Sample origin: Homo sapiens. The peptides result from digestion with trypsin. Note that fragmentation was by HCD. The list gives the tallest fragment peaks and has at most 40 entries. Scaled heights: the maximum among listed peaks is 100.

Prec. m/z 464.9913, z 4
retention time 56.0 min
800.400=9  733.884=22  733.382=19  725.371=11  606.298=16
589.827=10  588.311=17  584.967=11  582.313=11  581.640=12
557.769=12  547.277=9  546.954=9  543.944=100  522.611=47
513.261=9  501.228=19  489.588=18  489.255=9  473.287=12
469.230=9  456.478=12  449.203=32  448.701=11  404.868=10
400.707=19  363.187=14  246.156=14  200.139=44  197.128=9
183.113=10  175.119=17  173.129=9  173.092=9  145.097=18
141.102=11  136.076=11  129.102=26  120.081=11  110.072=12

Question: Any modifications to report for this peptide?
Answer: Yes, report oxidation on M8.

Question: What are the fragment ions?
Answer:
- y_1, 175.119
- y_2, 246.156
- y_4, 473.287
- y_5, 588.311
- y_6, 725.371
- y_6^2+, 363.187
- y_8^2+, 501.228
- y_9^2+, 557.769
- y_10^2+, 606.298
- y_12^2+, 733.884
- y_12^3+, 489.588
- y_13^3+, 543.944
- y_14^3+, 581.640
- y_8-64^2+, 469.230
- a_2, 200.139
- int VP, 197.128
- Imm-H, 110.072
- Imm-Y, 136.076

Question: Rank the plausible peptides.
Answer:
* NIYRVPLM(+15.99)EHDNIAR - very strong

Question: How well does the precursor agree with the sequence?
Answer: The m/z calculates to 464.9914, so the error is -0.1 ppm.